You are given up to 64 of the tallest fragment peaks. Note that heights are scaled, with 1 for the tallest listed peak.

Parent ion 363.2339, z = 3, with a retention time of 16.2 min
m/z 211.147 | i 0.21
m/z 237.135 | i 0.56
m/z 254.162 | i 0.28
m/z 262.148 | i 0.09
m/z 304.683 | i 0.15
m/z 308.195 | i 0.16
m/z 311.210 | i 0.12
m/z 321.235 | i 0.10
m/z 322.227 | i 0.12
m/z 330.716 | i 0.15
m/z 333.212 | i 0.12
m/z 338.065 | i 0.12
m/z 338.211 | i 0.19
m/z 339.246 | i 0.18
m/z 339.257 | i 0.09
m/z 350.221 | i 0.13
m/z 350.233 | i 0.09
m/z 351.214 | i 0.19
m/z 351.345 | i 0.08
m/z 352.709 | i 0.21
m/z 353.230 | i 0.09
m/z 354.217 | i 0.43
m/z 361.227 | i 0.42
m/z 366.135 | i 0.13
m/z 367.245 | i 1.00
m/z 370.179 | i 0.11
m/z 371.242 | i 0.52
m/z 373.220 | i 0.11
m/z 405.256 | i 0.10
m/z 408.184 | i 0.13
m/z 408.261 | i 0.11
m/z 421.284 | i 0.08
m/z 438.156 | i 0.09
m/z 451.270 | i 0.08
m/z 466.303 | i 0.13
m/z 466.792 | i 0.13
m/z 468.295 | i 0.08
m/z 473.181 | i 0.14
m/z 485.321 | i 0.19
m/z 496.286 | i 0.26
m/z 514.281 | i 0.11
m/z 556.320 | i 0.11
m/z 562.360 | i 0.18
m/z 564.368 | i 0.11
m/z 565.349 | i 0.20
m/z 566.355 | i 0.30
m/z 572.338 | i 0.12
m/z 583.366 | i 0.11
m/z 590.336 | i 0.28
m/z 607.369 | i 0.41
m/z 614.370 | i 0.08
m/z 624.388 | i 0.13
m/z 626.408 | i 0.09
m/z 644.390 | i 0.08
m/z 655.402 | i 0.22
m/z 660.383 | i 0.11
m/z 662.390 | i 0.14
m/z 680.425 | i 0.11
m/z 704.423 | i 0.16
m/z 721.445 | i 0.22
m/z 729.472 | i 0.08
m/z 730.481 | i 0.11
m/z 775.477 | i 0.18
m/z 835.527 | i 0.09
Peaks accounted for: {"371.242": "y3 +PVR", "624.388": "y5 +PR", "721.445": "y6 +P", "361.227": "y6²⁺", "466.303": "y8²⁺ +PL", "254.162": "b2 +RP", "367.245": "b3 +L", "353.230": "y3-H2O", "354.217": "y3-NH3", "607.369": "y5-NH3", "704.423": "y6-NH3", "352.709": "y6-NH3²⁺", "237.135": "b2-NH3", "350.221": "b3-NH3", "339.246": "a3", "308.195": "int. PLP", "351.214": "int. PPR"}
Candidate sequences:
1) RPLPPRPVR	99%
Molecular formula: C49H86N18O10
Backbone bonds with an ion: 5 of 8
Protein: Uncharacterized protein (CCNA_02091, A0A0H3C8X9)
Organism: Caulobacter vibrioides
Precursor neutral mass: 1086.680 Da
Residues the ladder does not order: P5-R6, P7-R9

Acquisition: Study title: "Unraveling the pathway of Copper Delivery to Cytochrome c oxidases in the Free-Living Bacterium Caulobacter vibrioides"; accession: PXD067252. The material is from Caulobacter vibrioides NA1000. Sample details: strain: NA1000; material: whole cells. Protease used: trypsin. The data come from timsTOF Pro.